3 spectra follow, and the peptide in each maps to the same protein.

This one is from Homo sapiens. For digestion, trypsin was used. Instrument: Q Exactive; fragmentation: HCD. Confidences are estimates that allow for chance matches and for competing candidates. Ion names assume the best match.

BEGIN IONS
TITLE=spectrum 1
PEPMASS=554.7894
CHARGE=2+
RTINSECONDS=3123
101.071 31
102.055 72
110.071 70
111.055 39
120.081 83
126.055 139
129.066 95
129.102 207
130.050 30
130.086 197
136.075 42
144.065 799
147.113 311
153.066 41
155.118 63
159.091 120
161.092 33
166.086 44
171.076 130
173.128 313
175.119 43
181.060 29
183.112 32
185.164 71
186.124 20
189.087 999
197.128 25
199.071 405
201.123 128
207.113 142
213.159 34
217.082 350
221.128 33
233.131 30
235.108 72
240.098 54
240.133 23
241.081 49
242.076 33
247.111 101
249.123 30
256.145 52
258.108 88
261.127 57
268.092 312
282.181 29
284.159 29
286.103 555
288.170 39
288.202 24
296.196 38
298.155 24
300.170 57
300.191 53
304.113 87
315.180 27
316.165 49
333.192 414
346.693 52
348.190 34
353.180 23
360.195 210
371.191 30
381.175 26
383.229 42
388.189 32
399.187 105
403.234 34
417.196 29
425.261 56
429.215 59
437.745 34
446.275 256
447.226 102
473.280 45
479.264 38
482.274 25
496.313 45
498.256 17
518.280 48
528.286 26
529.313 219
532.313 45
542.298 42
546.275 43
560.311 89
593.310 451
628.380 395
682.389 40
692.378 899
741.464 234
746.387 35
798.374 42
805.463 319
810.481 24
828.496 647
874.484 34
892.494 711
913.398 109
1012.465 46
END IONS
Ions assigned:
y1+ +K 147.113
y2+ +W 333.192
y3+ +L 446.275
y4+ +M(ox) 593.310
y5+ +V 692.378
y5++ 346.693
y6+ +L 805.463
y6++ 403.234
y7+ +S 892.494
b2+ +DT 217.082
b3+ +S 304.113
b4+ +L 417.196
y1-H2O+ 129.102
y1-NH3+ 130.086
y2-H2O+ 315.180
y2-NH3+ 316.165
y4-CH4SO+ 529.313
y5-CH4SO+ 628.380
y6-CH4SO+ 741.464
y7-CH4SO+ 828.496
y7-H2O+ 874.484
y7-H2O++ 437.745
b2-H2O+ 199.071
b3-H2O+ 286.103
b4-H2O+ 399.187
b5-H2O+ 498.256
a2+ 189.087
precursor-NH3++ 546.275
internal SL-CO 173.128
internal SL-H2O 183.112
internal LV-CO 185.164
internal SL 201.123
internal LV 213.159
internal M(ox)L-CO 233.131
internal VM(ox) 247.111
internal M(ox)L 261.127
internal SLV-H2O 282.181
internal LW 300.170
internal SLV 300.191
internal LVM(ox) 360.195
internal SLVM(ox) 447.226
internal LVM(ox)L 473.280
immonium W 159.091
Possible peptides:
* DTSLVM(ox)LWK | 99%

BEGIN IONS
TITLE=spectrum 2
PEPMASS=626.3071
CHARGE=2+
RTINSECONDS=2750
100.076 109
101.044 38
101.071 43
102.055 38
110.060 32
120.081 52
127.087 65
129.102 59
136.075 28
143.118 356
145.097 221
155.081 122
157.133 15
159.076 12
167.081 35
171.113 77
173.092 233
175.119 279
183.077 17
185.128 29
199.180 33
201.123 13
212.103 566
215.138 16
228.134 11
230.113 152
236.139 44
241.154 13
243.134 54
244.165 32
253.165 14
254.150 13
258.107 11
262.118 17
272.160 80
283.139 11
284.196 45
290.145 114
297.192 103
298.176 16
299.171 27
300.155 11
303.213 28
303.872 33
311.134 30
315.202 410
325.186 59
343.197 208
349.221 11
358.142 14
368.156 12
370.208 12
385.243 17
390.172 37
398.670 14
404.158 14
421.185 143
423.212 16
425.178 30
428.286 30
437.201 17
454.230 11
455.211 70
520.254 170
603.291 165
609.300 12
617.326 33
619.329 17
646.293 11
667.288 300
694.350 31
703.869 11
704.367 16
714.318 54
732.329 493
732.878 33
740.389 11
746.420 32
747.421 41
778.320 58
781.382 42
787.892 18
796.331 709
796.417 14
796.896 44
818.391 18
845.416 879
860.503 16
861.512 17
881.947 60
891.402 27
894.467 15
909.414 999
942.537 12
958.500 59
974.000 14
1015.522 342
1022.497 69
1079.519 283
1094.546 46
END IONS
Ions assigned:
y1+ +R 175.119
y2+ +D 290.145
y3+ +M 421.185
y4+ +V 520.254
y5+ +M(ox) 667.288
y6+ +E 796.331
y6++ 398.670
y7+ +I 909.414
y7++ 455.211
y8+ +I 1022.497
y9+ +G 1079.519
b2+ +AT 173.092
b3+ +G 230.113
b4+ +I 343.197
y3-NH3+ 404.158
y5-CH4SO+ 603.291
y6-CH4SO+ 732.329
y6-H2O+ 778.320
y7-CH4SO+ 845.416
y7-H2O+ 891.402
y7-CH4SO++ 423.212
y8-CH4SO+ 958.500
y9-CH4SO+ 1015.522
b2-H2O+ 155.081
b3-H2O+ 212.103
b4-H2O+ 325.186
a2+ 145.097
a4+ 315.202
internal GI-CO 143.118
internal TG 159.076
internal GI 171.113
internal IE-CO 215.138
internal IE 243.134
internal TGI-H2O 254.150
internal TGI 272.160
internal GII 284.196
internal TGII 385.243
immonium E 102.055
Possible peptides:
* ATGIIEM(ox)VMDR | 99%

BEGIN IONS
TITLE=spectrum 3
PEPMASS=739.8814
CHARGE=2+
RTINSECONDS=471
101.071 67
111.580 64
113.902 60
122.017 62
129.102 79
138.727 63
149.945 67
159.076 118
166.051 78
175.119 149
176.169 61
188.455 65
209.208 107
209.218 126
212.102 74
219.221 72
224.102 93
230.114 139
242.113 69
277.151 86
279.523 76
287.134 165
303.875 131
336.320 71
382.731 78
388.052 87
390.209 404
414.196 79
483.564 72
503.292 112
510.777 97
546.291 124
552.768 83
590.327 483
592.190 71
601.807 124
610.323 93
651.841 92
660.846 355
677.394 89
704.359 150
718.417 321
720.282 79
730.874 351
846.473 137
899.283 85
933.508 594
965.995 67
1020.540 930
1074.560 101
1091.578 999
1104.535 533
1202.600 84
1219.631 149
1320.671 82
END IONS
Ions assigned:
y1+ +R 175.119
y3+ +SQ 390.209
y4+ +L 503.292
y5+ +S 590.327
y6+ +K 718.417
y7+ +Q 846.473
y8+ +S 933.508
y9+ +S 1020.540
y9++ 510.777
y10+ +A 1091.578
y10++ 546.291
y11+ +Q 1219.631
y11++ 610.323
y12+ +T 1320.671
y12++ 660.846
y13++ +S 704.359
b2+ +AS 159.076
y10-NH3+ 1074.560
y11-NH3+ 1202.600
y11-NH3++ 601.807
y12-H2O++ 651.841
b3-H2O+ 242.113
precursor-H2O++ 730.874
internal TQ-H2O 212.102
internal TQ 230.114
internal QAS 287.134
immonium Q 101.071
Possible peptides:
* ASTQASSQKSLSQR | 99%

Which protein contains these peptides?
Myomesin-2 (MYOM2, P54296).

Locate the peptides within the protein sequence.
ASTQASSQKSLSQR (38-51), DTSLVMLWK (826-834), ATGIIEMVMDR (1069-1079).

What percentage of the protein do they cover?
2%, that is 34 of 1465 residues.